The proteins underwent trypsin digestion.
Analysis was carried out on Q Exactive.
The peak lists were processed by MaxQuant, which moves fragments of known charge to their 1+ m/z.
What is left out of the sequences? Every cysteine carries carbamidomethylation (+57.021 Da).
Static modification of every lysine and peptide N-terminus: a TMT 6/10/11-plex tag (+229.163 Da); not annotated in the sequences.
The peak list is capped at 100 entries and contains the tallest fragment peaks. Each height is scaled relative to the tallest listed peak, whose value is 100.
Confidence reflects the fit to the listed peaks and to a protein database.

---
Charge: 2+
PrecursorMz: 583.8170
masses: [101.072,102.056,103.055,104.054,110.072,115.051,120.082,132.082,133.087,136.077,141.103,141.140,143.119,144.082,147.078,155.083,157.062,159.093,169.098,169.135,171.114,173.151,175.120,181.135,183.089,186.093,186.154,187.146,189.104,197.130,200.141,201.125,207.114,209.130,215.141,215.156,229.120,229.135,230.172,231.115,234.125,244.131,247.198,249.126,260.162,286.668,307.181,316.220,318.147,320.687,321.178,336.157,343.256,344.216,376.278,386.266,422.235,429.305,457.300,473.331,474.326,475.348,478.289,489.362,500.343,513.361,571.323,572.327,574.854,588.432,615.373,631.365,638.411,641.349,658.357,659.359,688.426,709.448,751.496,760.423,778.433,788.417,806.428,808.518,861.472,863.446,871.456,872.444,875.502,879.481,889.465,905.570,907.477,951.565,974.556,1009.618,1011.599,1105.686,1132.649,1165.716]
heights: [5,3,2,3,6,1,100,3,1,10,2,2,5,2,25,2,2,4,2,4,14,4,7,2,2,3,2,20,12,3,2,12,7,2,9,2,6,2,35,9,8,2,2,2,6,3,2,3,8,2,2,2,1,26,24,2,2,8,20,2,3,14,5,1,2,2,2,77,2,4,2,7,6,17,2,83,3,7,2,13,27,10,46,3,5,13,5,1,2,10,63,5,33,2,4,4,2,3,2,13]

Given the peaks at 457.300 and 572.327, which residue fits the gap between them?
Difference 115.027, in line with aspartate (D) (residue mass 115.027).

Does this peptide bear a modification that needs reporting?
No modifications to list.

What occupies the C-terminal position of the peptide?
A = alanine.

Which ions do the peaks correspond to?
147.08  y2
260.16  y3
344.22  b1
457.30  b2
572.33  b3
659.36  b4
806.43  b5
907.48  b6
641.35  b4-H2O
788.42  b5-H2O
889.47  b6-H2O
316.22  a1
429.31  a2
631.37  a4
778.43  a5
879.48  a6
143.12  internal-LG-CO
171.11  internal-LG
187.15  internal-TL-CO
197.13  internal-TL-H2O
201.13  internal-ID-CO
215.14  internal-TL
229.12  internal-ID
231.12  internal-FT-H2O
249.13  internal-FT
318.15  internal-SFT-H2O
336.16  internal-SFT
120.08  immonium F
230.17  cleaved tag

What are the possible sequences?
NIDSFTLGA
Probability correct: 0.99
Other contenders: none

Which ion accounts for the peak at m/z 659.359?
Peak m/z 659.359 -> b4: the first 4 residues (NIDS), charge 1+.

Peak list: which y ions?
y2 and y3.